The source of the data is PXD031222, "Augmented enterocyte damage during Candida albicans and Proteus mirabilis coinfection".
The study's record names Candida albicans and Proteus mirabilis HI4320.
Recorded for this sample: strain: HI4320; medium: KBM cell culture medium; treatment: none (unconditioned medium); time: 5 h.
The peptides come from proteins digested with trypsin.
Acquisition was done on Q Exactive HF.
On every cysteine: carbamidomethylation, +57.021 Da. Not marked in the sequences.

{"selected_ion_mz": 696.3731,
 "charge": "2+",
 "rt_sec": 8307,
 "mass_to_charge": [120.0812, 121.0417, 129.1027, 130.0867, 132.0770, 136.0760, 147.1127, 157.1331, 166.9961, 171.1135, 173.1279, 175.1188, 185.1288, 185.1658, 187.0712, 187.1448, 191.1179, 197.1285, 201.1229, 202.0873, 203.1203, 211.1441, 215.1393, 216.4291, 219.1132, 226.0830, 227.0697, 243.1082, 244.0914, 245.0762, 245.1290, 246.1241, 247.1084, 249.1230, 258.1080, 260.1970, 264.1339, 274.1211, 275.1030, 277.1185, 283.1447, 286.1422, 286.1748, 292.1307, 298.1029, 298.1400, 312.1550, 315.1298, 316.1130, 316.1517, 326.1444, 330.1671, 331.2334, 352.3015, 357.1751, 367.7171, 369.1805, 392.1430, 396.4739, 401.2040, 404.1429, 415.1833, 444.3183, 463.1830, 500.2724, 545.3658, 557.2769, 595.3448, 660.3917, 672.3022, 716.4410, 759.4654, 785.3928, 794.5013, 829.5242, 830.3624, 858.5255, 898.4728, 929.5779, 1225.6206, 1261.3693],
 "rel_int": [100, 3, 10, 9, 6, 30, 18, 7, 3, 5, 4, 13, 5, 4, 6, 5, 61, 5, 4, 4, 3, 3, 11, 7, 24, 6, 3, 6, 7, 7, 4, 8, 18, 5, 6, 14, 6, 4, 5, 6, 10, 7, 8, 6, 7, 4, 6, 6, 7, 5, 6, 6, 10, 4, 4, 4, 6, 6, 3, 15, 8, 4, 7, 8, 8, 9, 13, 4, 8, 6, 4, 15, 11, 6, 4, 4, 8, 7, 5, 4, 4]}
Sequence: AFEDAVVDTLAIK (confidence 0.99)
Modifications: none
Elemental formula: C63H102N14O21
Calculated mass: 1390.7344 Da
Bonds covered: 10 of 12
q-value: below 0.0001
Measured neutral mass: 1390.732 Da
Order taken from the database: A1-F2, E3-D4
Fragment assignments: {"imm F": 120.0812, "y(1)-H2O": 129.1027, "y(1)-NH3": 130.0867, "y(1)": 147.1127, "int(LA-CO)": 157.1331, "int(AV)": 171.1135, "int(LA)": 185.1288, "int(DA)": 187.0712, "int(TL-CO)": 187.1448, "a(2)": 191.1179, "int(TL-H2O)": 197.1285, "int(TL)": 215.1393, "b(2)": 219.1132, "int(ED)": 245.0762, "int(FE-CO)": 249.1230, "y(2)": 260.1970, "int(FE)": 277.1185, "int(DAV)": 286.1422, "int(TLA)": 286.1748, "int(EDA-H2O)": 298.1029, "int(VDT-H2O)": 298.1400, "int(DTL-H2O)": 312.1550, "int(EDA)": 316.1130, "int(VDT)": 316.1517, "int(DTL)": 330.1671, "y(3)": 331.2334, "int(FED)": 392.1430, "int(DTLA)": 401.2040, "int(EDAV)": 415.1833, "y(4)": 444.3183, "b(4)": 463.1830, "y(5)": 545.3658, "y(6)": 660.3917, "y(7)": 759.4654, "y(8)": 858.5255}